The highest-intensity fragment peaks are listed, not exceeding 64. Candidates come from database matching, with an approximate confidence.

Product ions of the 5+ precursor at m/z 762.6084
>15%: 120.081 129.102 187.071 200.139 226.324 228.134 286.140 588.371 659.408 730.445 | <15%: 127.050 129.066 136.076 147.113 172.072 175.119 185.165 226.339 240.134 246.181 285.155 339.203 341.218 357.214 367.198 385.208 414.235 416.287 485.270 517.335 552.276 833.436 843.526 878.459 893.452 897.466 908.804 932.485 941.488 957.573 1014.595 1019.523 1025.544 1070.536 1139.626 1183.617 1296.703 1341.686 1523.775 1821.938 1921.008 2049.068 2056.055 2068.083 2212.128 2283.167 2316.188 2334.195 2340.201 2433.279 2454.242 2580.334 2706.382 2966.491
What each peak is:
y1 +K	147.113
y2 +V	246.181
y4 +GL	416.287
y5 +T	517.335
y6 +A	588.371
y7 +A	659.408
y8 +A	730.445
y9 +I	843.526
y10 +N	957.573
y11 +G	1014.595
b2 +EG	187.071
b3 +V	286.140
b4 +V	385.208
b24	2334.195
b25 +V	2433.279
b26 +F	2580.334
b28³⁺ +SG	908.804
b29³⁺ +A	932.485
b31 +GN	2966.491
y1-H2O	129.102
y8-NH3²⁺	357.214
b4-H2O	367.198
b6-H2O	552.276
b18-H2O²⁺	897.466
b19-NH3²⁺	941.488
b24-H2O	2316.188
b28-H2O	2706.382
int. GA	129.066
int. GN	172.072
int. VQ-CO	200.139
int. VQ	228.134
int. VQG	285.155
immonium F	120.081
Leading candidate: EGVVQGVASVAEKTKEQASHLGGAVFSGAGNIAAATGLVK - 90%
Mods: none | Molecular formula: C165H274N48O55 | Monoisotopic mass: 3808.0119 Da | Bond coverage: 17 of 39 | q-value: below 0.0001 | Neutral mass: 3808.006 Da | Stretches of unproven order: E1-G2, Q5-A24, S27-G28, G37-L38

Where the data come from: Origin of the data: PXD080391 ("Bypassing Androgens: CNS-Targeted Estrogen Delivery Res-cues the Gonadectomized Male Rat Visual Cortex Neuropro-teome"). Sample: Rattus norvegicus. The study asks how androgen deprivation by orchiectomy changes the visual cortex proteome of male Brown Norway rats. It also tests whether brain-targeted estradiol delivery from DHED prodrug eye drops reverses these changes. The discovery comparison is intact (naive) versus orchiectomized rats, n=5 each; a second set compares orchiectomized rats given DHED or vehicle eye drops for 21 days. Experimental condition: strain: Brown Norway; material: visual cortex; treatment: orchiectomy. The digesting enzyme was trypsin. Measurements were performed with Orbitrap Exploris 480 as the instrument.